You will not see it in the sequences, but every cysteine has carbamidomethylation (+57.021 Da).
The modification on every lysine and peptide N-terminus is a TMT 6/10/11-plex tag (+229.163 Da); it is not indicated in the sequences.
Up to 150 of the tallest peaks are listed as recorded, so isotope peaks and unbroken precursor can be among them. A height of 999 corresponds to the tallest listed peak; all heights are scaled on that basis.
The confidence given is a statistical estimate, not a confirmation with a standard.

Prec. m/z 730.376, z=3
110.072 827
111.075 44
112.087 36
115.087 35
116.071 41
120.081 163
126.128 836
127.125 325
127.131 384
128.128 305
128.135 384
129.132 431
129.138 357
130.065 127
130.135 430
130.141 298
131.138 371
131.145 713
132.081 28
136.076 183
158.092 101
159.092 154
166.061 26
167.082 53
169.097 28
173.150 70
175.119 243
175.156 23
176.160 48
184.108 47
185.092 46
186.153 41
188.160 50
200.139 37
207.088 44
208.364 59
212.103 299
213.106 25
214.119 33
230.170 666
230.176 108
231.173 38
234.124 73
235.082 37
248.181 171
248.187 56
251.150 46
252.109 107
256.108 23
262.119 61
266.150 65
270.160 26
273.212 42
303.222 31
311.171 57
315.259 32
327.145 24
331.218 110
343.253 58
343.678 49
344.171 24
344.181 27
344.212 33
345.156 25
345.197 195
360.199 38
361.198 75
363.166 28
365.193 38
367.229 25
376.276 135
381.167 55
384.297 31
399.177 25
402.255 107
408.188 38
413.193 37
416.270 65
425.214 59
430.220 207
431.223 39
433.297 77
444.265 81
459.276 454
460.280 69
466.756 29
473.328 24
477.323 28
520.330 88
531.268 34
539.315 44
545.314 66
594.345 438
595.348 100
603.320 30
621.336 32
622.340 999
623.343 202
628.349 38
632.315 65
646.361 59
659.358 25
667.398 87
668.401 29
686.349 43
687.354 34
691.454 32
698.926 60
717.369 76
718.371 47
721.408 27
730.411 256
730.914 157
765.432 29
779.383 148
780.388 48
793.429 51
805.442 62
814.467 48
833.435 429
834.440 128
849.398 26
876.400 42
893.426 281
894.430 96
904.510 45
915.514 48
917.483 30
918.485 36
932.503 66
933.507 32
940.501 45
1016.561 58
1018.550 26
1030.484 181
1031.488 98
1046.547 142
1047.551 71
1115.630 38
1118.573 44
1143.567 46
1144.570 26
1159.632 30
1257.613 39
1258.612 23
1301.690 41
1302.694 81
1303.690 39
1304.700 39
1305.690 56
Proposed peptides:
1) TAGYPNVNIHNFTTS(-h2o)WR (90%)
Modifications: dehydration on S15
Formula: C97[13C]4H146N27[15N]O27
Neutral mass: 2188.106 Da
Fragment annotation: 175.119 is y1, 361.198 is y2, 430.220 is y3, 531.268 is y4, 632.315 is y5, 779.383 is y6, 893.426 is y7, 1030.484 is y8, 1143.567 is y9, 1257.613 is y10, 331.218 is b1, 402.255 is b2, 459.276 is b3, 622.340 is b4, 833.435 is b6, 932.503 is b7, 1046.547 is b8, 1159.632 is b9, 158.092 is y1-NH3, 344.171 is y2-NH3, 413.193 is y3-NH3, 876.400 is y7-NH3, 303.222 is a1, 594.345 is a4, 805.442 is a6, 904.510 is a7, 1018.550 is a8, 184.108 is internal PN-CO, 212.103 is internal PN, 214.119 is internal NV, 234.124 is internal NF-CO, 251.150 is internal IH, 252.109 is internal HN, 256.108 is internal S(-h2o)W, 262.119 is internal NF, 311.171 is internal PNV, 345.156 is internal NFT-H2O, 363.166 is internal NFT, 365.193 is internal NIH, 399.177 is internal HNF, 425.214 is internal PNVN, 110.072 is immonium H, 112.087 is immonium R-NH3, 120.081 is immonium F, 136.076 is immonium Y, 159.092 is immonium W, 230.170 is whole tag, 126.128 is reporter, 127.125 is reporter, 127.131 is reporter, 128.128 is reporter, 128.135 is reporter, 129.132 is reporter, 129.138 is reporter, 130.135 is reporter, 130.141 is reporter, 131.138 is reporter, 131.145 is reporter, 111.075 is immonium H M+1, 213.106 is internal PN M+1, 231.173 is whole tag M+1, 431.223 is y3 M+1, 460.280 is b3 M+1, 595.348 is a4 M+1, 623.343 is b4 M+1, 780.388 is y6 M+1, 834.440 is b6 M+1, 894.430 is y7 M+1, 933.507 is b7 M+1, 1031.488 is y8 M+1, 1047.551 is b8 M+1, 1144.570 is y9 M+1, 1258.612 is y10 M+1

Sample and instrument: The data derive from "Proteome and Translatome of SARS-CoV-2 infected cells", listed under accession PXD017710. Material from Homo sapiens was analysed. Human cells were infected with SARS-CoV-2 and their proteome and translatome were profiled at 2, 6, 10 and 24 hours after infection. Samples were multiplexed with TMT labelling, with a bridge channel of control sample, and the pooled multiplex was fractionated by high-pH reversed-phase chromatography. Experimental condition: run type: fraction series; material: cells; fraction: 8. Digested with trypsin. Precursors were fragmented using HCD; instrument: Q Exactive HF.